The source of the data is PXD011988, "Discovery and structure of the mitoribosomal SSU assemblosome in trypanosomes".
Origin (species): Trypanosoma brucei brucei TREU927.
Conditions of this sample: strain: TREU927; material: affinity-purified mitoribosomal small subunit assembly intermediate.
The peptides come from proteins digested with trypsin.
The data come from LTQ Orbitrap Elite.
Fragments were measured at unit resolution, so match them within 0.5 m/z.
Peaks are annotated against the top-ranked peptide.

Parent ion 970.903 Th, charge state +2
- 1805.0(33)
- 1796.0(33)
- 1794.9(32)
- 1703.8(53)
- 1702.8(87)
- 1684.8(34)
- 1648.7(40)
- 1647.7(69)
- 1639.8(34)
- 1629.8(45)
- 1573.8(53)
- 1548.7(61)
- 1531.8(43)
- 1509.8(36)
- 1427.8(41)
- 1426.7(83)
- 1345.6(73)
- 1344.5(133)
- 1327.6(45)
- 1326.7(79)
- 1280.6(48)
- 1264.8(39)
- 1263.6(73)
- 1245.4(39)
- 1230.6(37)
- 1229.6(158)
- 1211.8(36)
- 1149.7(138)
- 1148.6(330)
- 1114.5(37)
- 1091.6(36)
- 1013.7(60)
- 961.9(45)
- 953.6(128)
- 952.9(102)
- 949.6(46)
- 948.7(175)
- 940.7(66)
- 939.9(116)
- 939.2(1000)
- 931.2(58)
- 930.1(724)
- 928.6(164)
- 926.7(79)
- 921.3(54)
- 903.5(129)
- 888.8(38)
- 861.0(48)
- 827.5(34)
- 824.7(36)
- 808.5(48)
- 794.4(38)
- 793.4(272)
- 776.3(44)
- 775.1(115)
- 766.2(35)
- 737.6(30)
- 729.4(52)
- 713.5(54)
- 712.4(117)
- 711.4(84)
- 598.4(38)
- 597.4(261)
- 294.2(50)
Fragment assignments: 294.2 (y2); 597.4 (y5); 598.4 (y5+i); 712.4 (y6); 713.5 (y6+i); 775.1 (b13²⁺); 793.4 (b6); 794.4 (b6+i); 827.5 (y7); 928.6 (y8); 961.9 (precursor-H2O²⁺); 1091.6 (y9); 1114.5 (b9); 1148.6 (y10); 1149.7 (y10+i); 1229.6 (b10); 1230.6 (b10+i); 1263.6 (y11); 1264.8 (y11+i); 1344.5 (b11); 1345.6 (b11+i); 1426.7 (y12); 1427.8 (y12+i); 1548.7 (b13); 1573.8 (y13); 1629.8 (b14-H2O); 1647.7 (b14); 1648.7 (b14+i); 1684.8 (y14-H2O); 1702.8 (y14); 1703.8 (y14+i); 1794.9 (b15); 1796.0 (b15+i)
Best match: HTEM[Oxidation]YDGYTDDFGVFK
Confidence: 0.99
Mods: oxidation on M4; Molecular formula: C87H117N19O30S; Intensity explained: 45%; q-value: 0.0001; Taxon: Trypanosoma brucei; Residues the ladder does not order: H1-T2, F12-G13